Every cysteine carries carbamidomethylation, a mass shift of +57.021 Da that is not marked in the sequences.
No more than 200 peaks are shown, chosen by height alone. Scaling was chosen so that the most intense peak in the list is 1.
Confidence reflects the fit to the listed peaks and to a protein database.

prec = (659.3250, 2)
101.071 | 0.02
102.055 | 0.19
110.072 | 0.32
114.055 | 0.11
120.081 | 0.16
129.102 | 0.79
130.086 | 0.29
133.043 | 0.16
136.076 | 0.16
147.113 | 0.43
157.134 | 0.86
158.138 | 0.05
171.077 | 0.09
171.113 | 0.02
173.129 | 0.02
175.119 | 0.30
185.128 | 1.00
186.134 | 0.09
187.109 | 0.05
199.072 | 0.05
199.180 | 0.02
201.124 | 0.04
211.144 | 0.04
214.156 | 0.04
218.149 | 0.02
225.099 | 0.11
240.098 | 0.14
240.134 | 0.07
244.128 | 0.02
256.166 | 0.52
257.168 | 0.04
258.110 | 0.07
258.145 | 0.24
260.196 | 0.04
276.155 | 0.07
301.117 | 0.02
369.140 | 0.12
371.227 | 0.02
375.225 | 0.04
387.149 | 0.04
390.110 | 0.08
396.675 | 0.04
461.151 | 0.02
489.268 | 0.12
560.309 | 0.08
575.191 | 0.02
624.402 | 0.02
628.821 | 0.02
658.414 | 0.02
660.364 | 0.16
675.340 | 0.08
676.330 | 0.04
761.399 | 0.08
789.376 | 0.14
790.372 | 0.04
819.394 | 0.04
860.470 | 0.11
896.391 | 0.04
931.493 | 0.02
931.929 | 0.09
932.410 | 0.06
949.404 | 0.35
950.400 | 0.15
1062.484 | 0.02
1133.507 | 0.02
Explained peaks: 147.113 -> y1, 276.155 -> y2, 375.225 -> y3, 489.268 -> y4, 560.309 -> y5, 675.340 -> y6, 789.376 -> y7, 949.404 -> y8, 1062.484 -> y9, 185.128 -> b2, 256.166 -> b3, 129.102 -> y1-H2O, 130.086 -> y1-NH3, 258.145 -> y2-H2O, 157.134 -> a2, 301.117 -> NDA internal, 390.110 -> CND internal, 102.055 -> imm E, 133.043 -> imm C(cam), 158.138 -> a2 iso1, 186.134 -> b2 iso1, 257.168 -> b3 iso1, 950.400 -> y8 iso1
Assignment: IAAICNDANVEK
Certainty: firm
Mods: only the fixed ones; Calculated monoisotopic mass: 1316.6395 Da; Precursor mass error: -3.0 ppm; Matched intensity: 67%; Bond coverage: 10 of 11; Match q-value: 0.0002; Measured neutral mass: 1316.635 Da; Order not fixed by the main ion series: I1-A2

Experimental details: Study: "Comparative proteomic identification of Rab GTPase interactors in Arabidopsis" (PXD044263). The sample derives from Arabidopsis thaliana. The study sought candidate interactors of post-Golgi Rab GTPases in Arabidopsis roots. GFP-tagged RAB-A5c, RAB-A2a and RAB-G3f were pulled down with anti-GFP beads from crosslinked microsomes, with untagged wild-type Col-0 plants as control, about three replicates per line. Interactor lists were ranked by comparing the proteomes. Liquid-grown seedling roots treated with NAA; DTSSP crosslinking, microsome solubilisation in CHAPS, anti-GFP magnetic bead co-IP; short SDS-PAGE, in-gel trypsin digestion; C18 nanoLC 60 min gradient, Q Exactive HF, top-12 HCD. The sample: strain: Col-0; material: roots; treatment: naphthyl acetic acid; dose: 5 µM; time: 3 days after treatment (17 days growth); medium: 0.3x Murashige and Skoog, 1% sucrose, liquid; extract: anti-GFP co-immunoprecipitation of crosslinked microsomes. The digest was prepared with trypsin.